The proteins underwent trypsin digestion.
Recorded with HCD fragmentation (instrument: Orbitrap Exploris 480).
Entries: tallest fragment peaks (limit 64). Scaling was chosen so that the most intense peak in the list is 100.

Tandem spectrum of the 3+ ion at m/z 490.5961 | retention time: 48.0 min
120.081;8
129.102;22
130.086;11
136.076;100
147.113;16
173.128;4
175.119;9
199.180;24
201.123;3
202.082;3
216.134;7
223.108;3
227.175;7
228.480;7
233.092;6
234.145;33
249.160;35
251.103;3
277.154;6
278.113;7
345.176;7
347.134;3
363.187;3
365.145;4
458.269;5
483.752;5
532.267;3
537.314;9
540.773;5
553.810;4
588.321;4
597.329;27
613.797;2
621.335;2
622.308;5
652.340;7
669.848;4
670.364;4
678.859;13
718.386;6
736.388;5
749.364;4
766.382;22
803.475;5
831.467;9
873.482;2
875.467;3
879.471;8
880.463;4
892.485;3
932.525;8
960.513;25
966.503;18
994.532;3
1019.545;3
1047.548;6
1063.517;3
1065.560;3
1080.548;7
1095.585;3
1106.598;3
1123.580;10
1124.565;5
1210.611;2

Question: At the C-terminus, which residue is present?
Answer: Arginine [R].

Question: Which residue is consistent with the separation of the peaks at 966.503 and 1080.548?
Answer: Peak-to-peak difference 114.045; matches asparagine (N), residue mass 114.043.

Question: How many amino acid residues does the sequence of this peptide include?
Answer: 12 residues.

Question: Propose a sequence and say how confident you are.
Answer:
  ILYNSLNDSFKR, near certain, 99%

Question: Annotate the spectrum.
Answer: 175.119 [y1], 537.314 [y4], 652.340 [y5], 766.382 [y6], 879.471 [y7], 966.503 [y8], 483.752 [y8^2+], 1080.548 [y9], 540.773 [y9^2+], 622.308 [y10^2+], 678.859 [y11^2+], 227.175 [b2], 749.364 [y6-17], 1063.517 [y9-17], 532.267 [y9-17^2+], 613.797 [y10-17^2+], 669.848 [y11-18^2+], 199.180 [a2], 173.128 [int SL-28], 201.123 [int SL], 202.082 [int NS], 249.160 [int LY-28], 277.154 [int LY], 278.113 [int YN], 347.134 [int YNS-18], 365.145 [int YNS], 120.081 [immonium F], 136.076 [immonium Y]

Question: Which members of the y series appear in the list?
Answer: y1, y4, y5, y6, y7, y8, y9, y10 and y11.

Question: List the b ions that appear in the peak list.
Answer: b2.

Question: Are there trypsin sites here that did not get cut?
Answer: Total missed: 1 (after K11).